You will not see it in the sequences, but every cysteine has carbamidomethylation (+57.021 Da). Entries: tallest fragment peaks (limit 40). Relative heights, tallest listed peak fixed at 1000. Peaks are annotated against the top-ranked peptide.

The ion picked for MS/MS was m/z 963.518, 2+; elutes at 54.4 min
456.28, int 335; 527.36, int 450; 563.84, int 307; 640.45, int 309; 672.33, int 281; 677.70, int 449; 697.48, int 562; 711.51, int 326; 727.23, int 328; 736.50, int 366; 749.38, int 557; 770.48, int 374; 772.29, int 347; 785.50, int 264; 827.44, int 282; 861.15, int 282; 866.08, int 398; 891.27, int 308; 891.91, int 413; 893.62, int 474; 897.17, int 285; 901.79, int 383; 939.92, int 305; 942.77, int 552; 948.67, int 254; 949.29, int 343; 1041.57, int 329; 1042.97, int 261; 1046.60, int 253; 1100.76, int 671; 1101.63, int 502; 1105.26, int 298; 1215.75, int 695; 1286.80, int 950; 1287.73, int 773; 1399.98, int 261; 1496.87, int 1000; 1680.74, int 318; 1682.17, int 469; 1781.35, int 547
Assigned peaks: [(1100.76, "y10"), (1215.75, "y11 +D"), (1286.80, "y12 +A"), (1399.98, "y13 +I"), (456.28, "b5"), (527.36, "b6 +A"), (640.45, "b7 +I"), (711.51, "b8 +A"), (1496.87, "b15"), (1101.63, "y10 isotope"), (1287.73, "y12 isotope")]
Best match: AALEAAIADAEQRGELAVK
ID confidence: 99%
Other contenders: none found
Modifications: none | Chemical formula: C82H140N24O29 | Calculated mass: 1925.0218 Da | Bond coverage: 6 of 18 | Protein match: Keratin, type II cytoskeletal 8 (KRT8, A0A8C0TLW9) | Residues: 337-355 | Organism: Canis lupus

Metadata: Biological source: Canis lupus familiaris. Proteins were cut into peptides with trypsin. Recorded with CID fragmentation (instrument: LTQ Orbitrap Elite). Fragment masses are of low resolution, good to about 0.5 m/z.